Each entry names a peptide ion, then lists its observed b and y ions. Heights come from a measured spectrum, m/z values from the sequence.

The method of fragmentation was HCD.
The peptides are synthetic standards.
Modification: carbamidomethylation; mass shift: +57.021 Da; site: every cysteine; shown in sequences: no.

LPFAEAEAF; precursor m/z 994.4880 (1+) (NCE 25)
211.144/8.00 (b2+)
237.123/2.00 (y2+)
358.213/13.00 (b3+)
366.166/1.00 (y3+)
429.250/22.00 (b4+)
437.203/2.00 (y4+)
558.292/56.98 (b5+)
566.246/3.00 (y5+)
629.329/58.98 (b6+)
637.283/6.00 (y6+)
758.372/100.00 (b7+)
829.409/87.99 (b8+)
881.404/15.00 (y8+)

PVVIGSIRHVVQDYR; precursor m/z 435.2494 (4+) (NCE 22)
175.119/2.00 (y1+)
197.128/24.00 (b2+)
291.138/8.00 (y4++)
296.197/7.00 (b3+)
320.531/5.00 (b9+++)
338.182/62.01 (y2+)
340.672/7.00 (y5++)
353.554/18.01 (b10+++)
386.577/35.01 (b11+++)
390.206/1.00 (y6++)
411.763/1.00 (b8++)
429.263/20.00 (b12+++)
443.906/1.00 (y11+++)
453.209/23.00 (y3+)
466.302/6.00 (b5+)
467.605/46.00 (b13+++)
480.293/77.00 (b9++)
481.600/13.00 (y12+++)
514.623/71.00 (y13+++)
529.827/68.02 (b10++)
536.786/4.00 (y8++)
547.646/26.00 (y14+++)
579.361/15.00 (b11++)
581.268/100.00 (y4+)
593.328/3.00 (y9++)
636.844/2.00 (y10++)
665.355/56.98 (y11++)
680.336/11.00 (y5+)
721.897/31.01 (y12++)
771.431/3.00 (y13++)
822.520/4.00 (b8+)
959.578/5.00 (b9+)

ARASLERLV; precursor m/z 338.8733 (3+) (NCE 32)
118.086/5.00 (y1+)
228.146/24.00 (b2+)
231.170/6.00 (y2+)
299.183/10.00 (b3+)
386.215/87.01 (b4+)
387.271/36.01 (y3+)
392.725/23.00 (b7++)
499.299/21.00 (b5+)
516.314/100.00 (y4+)
628.341/5.00 (b6+)
629.398/10.00 (y5+)

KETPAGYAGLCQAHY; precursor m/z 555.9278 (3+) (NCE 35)
182.081/22.00 (y1+)
258.145/8.00 (b2+)
264.145/2.00 (b5++)
292.656/2.00 (b6++)
319.140/81.98 (y2+)
339.637/18.99 (y5++)
359.193/13.00 (b3+)
374.187/6.00 (b7++)
390.177/33.01 (y3+)
396.179/8.00 (y6++)
409.706/6.00 (b8++)
424.690/2.00 (y7++)
438.217/3.00 (b9++)
460.208/12.00 (y8++)
518.236/18.99 (y4+)
527.282/10.00 (b5+)
584.304/100.00 (b6+)
678.266/95.02 (y5+)
747.367/70.02 (b7+)
791.350/16.00 (y6+)
818.404/6.00 (b8+)
848.372/64.01 (y7+)
875.426/36.01 (b9+)
919.409/22.00 (y8+)
988.510/5.00 (b10+)
1139.494/2.00 (y10+)

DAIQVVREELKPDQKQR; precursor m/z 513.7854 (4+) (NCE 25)
187.071/12.00 (b2+)
280.169/7.00 (y4++)
300.155/6.00 (b3+)
386.209/3.00 (y6++)
428.214/2.00 (b4+)
476.264/4.00 (y11+++)
506.799/3.00 (y8++)
509.286/20.00 (y12+++)
527.282/1.00 (b5+)
542.309/26.00 (y13+++)
584.995/100.00 (y14+++)
622.690/74.02 (y15+++)
635.841/2.00 (y10++)
646.369/2.00 (y16+++)
747.402/7.00 (b13++)
771.411/2.00 (y6+)

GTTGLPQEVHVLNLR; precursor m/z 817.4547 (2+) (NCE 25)
175.119/3.00 (y1+)
288.203/2.00 (y2+)
317.146/7.00 (b4+)
430.230/14.00 (b5+)
515.330/8.00 (y4+)
602.844/100.00 (y10++)
614.398/6.00 (y5+)
659.385/5.00 (y11++)
687.896/9.00 (y12++)
738.420/10.00 (y13++)
751.457/14.00 (y6+)
784.384/2.00 (b8+)
850.526/8.00 (y7+)
883.452/3.00 (b9+)
979.568/6.00 (y8+)
1020.511/4.00 (b10+)
1107.627/4.00 (y9+)
1119.579/5.00 (b11+)
1204.680/91.02 (y10+)
1232.663/4.00 (b12+)
1374.785/2.00 (y12+)
1459.790/2.00 (b14+)

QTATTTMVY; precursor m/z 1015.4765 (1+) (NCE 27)
230.114/91.99 (b2+)
301.151/50.00 (b3+)
402.198/100.00 (b4+)
503.246/43.99 (b5+)
735.334/54.00 (b7+)
834.403/91.99 (b8+)

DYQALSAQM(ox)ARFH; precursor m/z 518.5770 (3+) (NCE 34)
156.077/100.00 (y1+)
279.098/45.00 (b2+)
303.145/18.99 (y2+)
339.163/5.00 (y5++)
403.192/18.01 (y6++)
407.156/35.01 (b3+)
438.711/37.99 (y7++)
459.246/18.99 (y3+)
478.193/14.00 (b4+)
482.227/85.01 (y8++)
530.283/46.00 (y4+)
538.769/34.01 (y9++)
574.287/34.01 (y10++)
638.317/6.00 (y11++)
677.319/39.99 (y5+)
678.309/11.00 (b6+)
805.377/29.00 (y6+)
876.414/22.00 (y7+)
877.405/9.00 (b8+)
963.447/40.99 (y8+)
1076.531/9.00 (y9+)

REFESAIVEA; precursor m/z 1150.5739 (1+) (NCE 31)
286.151/23.00 (b2+)
433.219/12.00 (b3+)
562.262/66.02 (b4+)
649.294/18.99 (b5+)
720.331/18.99 (b6+)
833.415/25.00 (b7+)
932.484/30.00 (b8+)
1061.526/100.00 (b9+)

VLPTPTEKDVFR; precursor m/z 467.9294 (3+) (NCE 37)
175.119/27.54 (y1+)
213.160/23.47 (b2+)
322.187/15.31 (y2+)
332.692/5.10 (y5++)
397.214/5.10 (y6++)
421.256/57.13 (y3+)
447.738/29.59 (y7++)
496.264/100.00 (y8++)
536.283/48.97 (y4+)
546.788/19.38 (y9++)
595.314/2.04 (y10++)
664.378/52.05 (y5+)
793.420/52.05 (y6+)
894.468/63.28 (y7+)
991.521/88.77 (y8+)
1092.568/6.12 (y9+)

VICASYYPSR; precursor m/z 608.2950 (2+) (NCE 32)
175.119/5.00 (y1+)
213.160/15.00 (b2+)
359.204/23.00 (y3+)
373.190/9.00 (b3+)
502.219/4.00 (y8++)
522.267/20.00 (y4+)
685.330/22.00 (y5+)
772.362/58.01 (y6+)
843.400/52.00 (y7+)
1003.430/100.00 (y8+)
1116.514/4.00 (y9+)